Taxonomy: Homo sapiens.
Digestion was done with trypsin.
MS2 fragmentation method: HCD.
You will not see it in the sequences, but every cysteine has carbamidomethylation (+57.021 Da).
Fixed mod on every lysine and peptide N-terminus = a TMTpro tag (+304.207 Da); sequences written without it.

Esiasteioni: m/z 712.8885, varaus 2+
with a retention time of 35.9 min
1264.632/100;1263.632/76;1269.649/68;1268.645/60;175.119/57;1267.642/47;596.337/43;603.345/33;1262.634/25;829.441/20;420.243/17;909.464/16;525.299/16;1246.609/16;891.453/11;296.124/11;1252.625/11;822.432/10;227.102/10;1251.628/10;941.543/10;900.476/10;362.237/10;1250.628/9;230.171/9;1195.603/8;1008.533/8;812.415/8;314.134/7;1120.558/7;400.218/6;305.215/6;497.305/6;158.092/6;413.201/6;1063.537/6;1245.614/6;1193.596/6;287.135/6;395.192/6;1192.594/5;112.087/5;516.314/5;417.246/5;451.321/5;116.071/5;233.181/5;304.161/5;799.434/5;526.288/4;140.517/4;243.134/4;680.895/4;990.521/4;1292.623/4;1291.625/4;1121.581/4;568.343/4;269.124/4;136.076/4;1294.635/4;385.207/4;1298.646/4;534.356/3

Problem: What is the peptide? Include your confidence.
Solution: GYAPESVLER 99%

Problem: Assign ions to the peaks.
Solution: 175.119 -> y1, 596.337 -> b3, 603.345 -> y5, 829.441 -> y7, 909.464 -> b6, 525.299 -> b2, 891.453 -> b6-18, 296.124 -> int. PES-18, 822.432 -> b5, 900.476 -> y8, 362.237 -> b1, 1008.533 -> b7, 812.415 -> y7-17, 314.134 -> int. PES, 400.218 -> y3-17, 305.215 -> intact tag, 497.305 -> a2, 158.092 -> y1-17, 413.201 -> int. PESV, 1063.537 -> y9, 287.135 -> y2-17, 112.087 -> Imm-R-17, 516.314 -> y4, 417.246 -> y3, 304.161 -> y2, 526.288 -> int. PESVL, 990.521 -> b7-18, 568.343 -> a3, 136.076 -> Imm-Y

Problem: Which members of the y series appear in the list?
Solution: y1, y2, y3, y4, y5, y7, y8 and y9.

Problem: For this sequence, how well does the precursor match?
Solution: The theoretical value, m/z 712.8889, yields a relative error of -0.5 ppm.

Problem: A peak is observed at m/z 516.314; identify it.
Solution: The annotation at m/z 516.314 is y4, which stands for the last 4 residues (VLER), charge 1+.